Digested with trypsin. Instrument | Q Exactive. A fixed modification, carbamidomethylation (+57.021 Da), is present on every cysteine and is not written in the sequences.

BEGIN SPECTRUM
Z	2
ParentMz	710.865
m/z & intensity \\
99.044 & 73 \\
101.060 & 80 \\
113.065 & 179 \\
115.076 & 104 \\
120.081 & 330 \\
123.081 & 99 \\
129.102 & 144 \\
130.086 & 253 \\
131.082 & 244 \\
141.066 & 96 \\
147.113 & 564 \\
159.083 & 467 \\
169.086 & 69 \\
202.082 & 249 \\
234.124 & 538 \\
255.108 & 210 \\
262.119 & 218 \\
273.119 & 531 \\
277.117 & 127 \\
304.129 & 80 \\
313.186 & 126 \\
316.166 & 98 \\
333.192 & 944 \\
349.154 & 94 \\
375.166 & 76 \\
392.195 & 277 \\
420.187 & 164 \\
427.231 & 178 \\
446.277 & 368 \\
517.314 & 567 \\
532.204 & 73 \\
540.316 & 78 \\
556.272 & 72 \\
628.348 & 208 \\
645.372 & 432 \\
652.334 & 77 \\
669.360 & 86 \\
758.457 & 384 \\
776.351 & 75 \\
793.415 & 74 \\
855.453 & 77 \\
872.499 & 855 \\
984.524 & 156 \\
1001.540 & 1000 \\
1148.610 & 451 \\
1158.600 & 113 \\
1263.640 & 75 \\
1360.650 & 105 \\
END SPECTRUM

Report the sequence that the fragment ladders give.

A precursor at m/z 710.865 with charge 2+ means a neutral mass of 1419.715 Da.

y series from the C-terminal end, starting value H2O + H+ (19.018):
y1 147.113: +128.095 = K
y2 333.192: +186.079 = W
y3 446.277: +113.085 = L/I
y4 517.314: +71.037 = A
y5 645.372: +128.058 = Q
y6 758.457: +113.085 = L/I
y7 872.499: +114.042 = N
y8 1001.540: +129.041 = E
y9 1148.610: +147.070 = F
Gap from the last y ion to MH+: 272.11 = a stretch of undetermined residues

b series | from N-terminus | start H+ (1.007):
b 273.119: +272.112 = a stretch of undetermined residues
b 420.187: +147.068 = F
b 776.351: +356.164 = a stretch of undetermined residues

Partial sequence: {272.112}FENLQALWK. L is written for L/I.

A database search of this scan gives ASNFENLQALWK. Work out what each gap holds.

- ASN: calculated 272.112, observed 272.112
Its calculated mass is 1419.715 Da, and the precursor gives 1419.715.

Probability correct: 0.99
Peaks accounted for:
- y1, 147.113
- y2, 333.192
- y3, 446.277
- y4, 517.314
- y5, 645.372
- y6, 758.457
- y7, 872.499
- y8, 1001.540
- y9, 1148.610
- b3, 273.119
- b4, 420.187
- b7, 776.351
- y1-H2O, 129.102
- y1-NH3, 130.086
- y2-NH3, 316.166
- y5-NH3, 628.348
- y8-NH3, 984.524
- b2-H2O, 141.066
- b3-H2O, 255.108
- b5-NH3, 532.204
- a2, 131.082
- a4, 392.195
- int SN, 202.082
- int NF-CO, 234.124
- int NF, 262.119
- int FE, 277.117
- int LQA, 313.186
- int NLQA, 427.231
- immonium F, 120.081